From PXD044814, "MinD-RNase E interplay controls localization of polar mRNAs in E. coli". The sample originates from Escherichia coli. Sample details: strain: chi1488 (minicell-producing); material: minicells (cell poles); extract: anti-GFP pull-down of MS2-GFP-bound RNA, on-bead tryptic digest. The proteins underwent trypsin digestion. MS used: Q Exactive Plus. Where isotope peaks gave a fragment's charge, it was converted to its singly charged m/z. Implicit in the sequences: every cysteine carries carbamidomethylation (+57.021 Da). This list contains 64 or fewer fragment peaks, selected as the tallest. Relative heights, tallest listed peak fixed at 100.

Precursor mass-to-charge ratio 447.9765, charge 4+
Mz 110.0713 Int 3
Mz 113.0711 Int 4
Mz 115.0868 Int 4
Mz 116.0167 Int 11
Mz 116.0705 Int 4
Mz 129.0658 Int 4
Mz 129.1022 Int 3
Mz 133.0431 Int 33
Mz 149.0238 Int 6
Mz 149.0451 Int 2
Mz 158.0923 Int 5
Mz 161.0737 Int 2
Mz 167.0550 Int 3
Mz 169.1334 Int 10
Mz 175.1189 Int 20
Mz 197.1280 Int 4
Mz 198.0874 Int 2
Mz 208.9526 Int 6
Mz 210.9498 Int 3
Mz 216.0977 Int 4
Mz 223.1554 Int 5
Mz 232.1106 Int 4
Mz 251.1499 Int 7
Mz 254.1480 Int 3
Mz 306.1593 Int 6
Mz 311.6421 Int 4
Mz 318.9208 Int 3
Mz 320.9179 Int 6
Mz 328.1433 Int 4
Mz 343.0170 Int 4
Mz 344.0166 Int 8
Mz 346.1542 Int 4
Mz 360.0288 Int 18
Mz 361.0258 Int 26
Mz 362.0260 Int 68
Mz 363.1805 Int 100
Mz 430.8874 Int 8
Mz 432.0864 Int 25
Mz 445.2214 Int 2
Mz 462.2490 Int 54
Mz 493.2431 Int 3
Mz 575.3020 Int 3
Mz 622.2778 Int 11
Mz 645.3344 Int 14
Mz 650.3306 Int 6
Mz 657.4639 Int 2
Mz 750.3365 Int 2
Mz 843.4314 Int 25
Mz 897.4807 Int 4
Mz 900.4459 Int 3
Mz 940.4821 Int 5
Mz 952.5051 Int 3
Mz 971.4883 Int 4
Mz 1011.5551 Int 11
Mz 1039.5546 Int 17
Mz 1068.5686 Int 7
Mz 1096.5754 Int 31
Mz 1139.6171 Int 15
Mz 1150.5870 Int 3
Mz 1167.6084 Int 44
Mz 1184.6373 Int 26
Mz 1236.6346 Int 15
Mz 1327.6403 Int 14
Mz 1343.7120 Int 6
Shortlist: {"TNDKRIDPVGACVGMR": "99%"}
PTMs: only the fixed ones
Formula: C72H125N25O24S2
Precursor mass error: -0.1 ppm
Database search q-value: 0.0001
Protein match: Transcription termination/antitermination protein NusA (nusA, P0AFF8)
Organism: Escherichia coli
Order taken from the database: T1-N2, D3-D7
Peak annotations: y3 (363.18) | y4 (462.25) | b11 (1167.61) | immonium C(cam) (133.04) | b10 (1096.58) | b7 (843.43) | y1 (175.12) | b9 (1039.55) | a11 (1139.62) | b12 (1327.64) | a9 (1011.56) | y5 (622.28) | int PV-CO (169.13) | y2 (306.16) | y1-NH3 (158.09) | b8 (940.48) | b2 (216.10) | y3-NH3 (346.15) | int PV (197.13) | y5^2 (311.64) | int GA (129.07) | b11-NH3 (1150.59) | b11-H2O^2 (575.30) | int PVG (254.15) | y4-NH3 (445.22) | y7 (750.34) | b2-H2O (198.09)